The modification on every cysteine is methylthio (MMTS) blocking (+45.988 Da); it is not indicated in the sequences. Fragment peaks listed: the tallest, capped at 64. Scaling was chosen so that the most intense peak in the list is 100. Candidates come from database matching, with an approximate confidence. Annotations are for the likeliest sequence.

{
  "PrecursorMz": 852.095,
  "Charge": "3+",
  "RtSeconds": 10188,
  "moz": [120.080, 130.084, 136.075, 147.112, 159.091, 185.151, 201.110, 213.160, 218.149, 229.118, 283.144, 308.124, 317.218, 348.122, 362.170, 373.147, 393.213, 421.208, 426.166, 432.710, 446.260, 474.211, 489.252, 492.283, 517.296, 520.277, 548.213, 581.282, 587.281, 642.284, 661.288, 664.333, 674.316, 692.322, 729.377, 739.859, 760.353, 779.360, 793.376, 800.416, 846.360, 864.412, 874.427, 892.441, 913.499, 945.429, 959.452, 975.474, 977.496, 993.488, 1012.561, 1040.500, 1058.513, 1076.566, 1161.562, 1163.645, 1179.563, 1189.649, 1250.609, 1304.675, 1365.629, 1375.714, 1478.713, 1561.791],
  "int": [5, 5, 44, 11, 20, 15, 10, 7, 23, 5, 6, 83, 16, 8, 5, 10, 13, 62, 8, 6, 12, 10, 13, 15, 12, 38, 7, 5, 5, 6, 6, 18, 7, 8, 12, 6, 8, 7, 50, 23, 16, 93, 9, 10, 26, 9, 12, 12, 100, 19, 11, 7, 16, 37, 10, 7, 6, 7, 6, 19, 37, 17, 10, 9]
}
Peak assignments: 147.112 (y1), 218.149 (y2), 317.218 (y3), 446.260 (y4), 517.296 (y5), 664.333 (y6), 793.376 (y7), 864.412 (y8), 432.710 (y8++), 977.496 (y9), 489.252 (y9++), 1076.566 (y10), 1189.649 (y11), 1304.675 (y12), 1375.714 (y13), 1561.791 (y14), 308.124 (b3), 421.208 (b4), 520.277 (b5), 692.322 (b7), 779.360 (b8), 892.441 (b9), 993.488 (b10), 1179.563 (b11), 1250.609 (b12), 1365.629 (b13), 1478.713 (b14), 130.084 (y1-NH3), 729.377 (y7-CH4SO), 800.416 (y8-CH4SO), 913.499 (y9-CH4SO), 1012.561 (y10-CH4SO), 674.316 (b7-H2O), 874.427 (b9-H2O), 975.474 (b10-H2O), 1161.562 (b11-H2O), 393.213 (a4), 492.283 (a5), 213.160 (int LV), 229.118 (int DL), 348.122 (int AEM(ox)), 373.147 (int WAD), 136.075 (imm. Y), 159.091 (imm. W)
Candidate peptides:
1) SGYLVGDSLTWADLVLAEM(ox)AEVAK (99%)
PTMs: oxidation on M19
Elemental formula: C114H180N26O38S
Matched intensity: 85%
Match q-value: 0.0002
Residues whose order the peaks leave open: S1-Y3, G6-D7

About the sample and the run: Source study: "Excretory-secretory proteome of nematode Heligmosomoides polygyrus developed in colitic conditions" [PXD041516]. The sample material stems from Heligmosomoides polygyrus bakeri. The study compares the excretory-secretory proteins of Heligmosomoides polygyrus bakeri fourth-stage larvae, males and females, that developed in mice with dextran sulphate sodium-induced colitis or in untreated control mice. Larvae were collected six days after infection, cultured by sex, and their secreted proteins identified by LC-MS/MS. Sample details: material: excretory-secretory products; time: L4 stage (6 days post infection). Proteolysis: trypsin. The peptides were measured on LTQ Orbitrap Elite.